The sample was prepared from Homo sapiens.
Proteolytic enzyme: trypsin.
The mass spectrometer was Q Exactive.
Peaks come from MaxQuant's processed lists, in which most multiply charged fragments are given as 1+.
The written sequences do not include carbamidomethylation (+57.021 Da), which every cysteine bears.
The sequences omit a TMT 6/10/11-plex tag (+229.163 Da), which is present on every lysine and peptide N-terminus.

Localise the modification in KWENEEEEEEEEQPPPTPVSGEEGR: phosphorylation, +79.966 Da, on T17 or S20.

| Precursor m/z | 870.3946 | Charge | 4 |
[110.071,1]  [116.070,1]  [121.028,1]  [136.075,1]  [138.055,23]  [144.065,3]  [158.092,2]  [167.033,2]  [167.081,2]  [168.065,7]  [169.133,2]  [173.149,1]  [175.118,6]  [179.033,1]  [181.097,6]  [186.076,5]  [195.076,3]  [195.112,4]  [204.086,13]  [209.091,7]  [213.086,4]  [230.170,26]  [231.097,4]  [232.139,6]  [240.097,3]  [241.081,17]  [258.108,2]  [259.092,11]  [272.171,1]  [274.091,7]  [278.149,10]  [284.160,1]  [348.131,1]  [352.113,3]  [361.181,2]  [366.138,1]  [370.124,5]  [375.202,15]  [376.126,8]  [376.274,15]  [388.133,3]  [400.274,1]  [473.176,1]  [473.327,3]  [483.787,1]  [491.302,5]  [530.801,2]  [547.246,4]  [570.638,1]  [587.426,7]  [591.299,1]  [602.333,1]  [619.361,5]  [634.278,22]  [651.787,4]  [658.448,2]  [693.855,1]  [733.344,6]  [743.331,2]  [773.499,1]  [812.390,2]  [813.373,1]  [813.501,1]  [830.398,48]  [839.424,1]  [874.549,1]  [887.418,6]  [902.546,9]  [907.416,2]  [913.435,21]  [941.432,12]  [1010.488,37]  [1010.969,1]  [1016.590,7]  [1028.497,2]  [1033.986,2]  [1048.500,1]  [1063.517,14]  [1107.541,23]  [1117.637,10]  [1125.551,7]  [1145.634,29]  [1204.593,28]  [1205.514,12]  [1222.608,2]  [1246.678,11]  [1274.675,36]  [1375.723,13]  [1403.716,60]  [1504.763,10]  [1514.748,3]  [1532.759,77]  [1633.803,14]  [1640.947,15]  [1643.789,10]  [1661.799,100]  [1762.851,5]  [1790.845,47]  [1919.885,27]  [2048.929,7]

T17 carries the modification: KWENEEEEEEEEQPPPT[Phospho]PVSGEEGR. Supporting ion data: y6 at 634.278, y7 at 733.344 and y8 at 830.398. Fit: T17, not S20.

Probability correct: 99%
Assignments:
175.12 → y1
232.14 → y2
361.18 → y3
181.10 → y3++
547.25 → y5
634.28 → y6
733.34 → y7
830.40 → y8
1205.51 → y11
651.79 → y12++
587.43 → b1
773.50 → b2
902.55 → b3
1016.59 → b4
1145.63 → b5
1274.68 → b6
1403.72 → b7
1532.76 → b8
1661.80 → b9
1790.85 → b10
1919.89 → b11
2048.93 → b12
158.09 → y1-NH3
812.39 → y8-H2O
813.37 → y8-NH3
913.44 → y9-H3PO4
1010.49 → y10-H3PO4
1107.54 → y11-H3PO4
1204.59 → y12-H3PO4
693.86 → b7-NH3++
1514.75 → b8-H2O
1643.79 → b9-H2O
887.42 → b10-NH3++
874.55 → a3
1117.64 → a5
1246.68 → a6
1375.72 → a7
1504.76 → a8
1633.80 → a9
1762.85 → a10
195.11 → int. PP
231.10 → int. EE-CO
240.10 → int. EQ-H2O
241.08 → int. EE-H2O
258.11 → int. EQ
259.09 → int. EE
284.16 → int. PVS
370.12 → int. EEE-H2O
376.13 → int. PPT[Phospho]
388.13 → int. EEE
473.18 → int. PPPT[Phospho]
230.17 → intact tag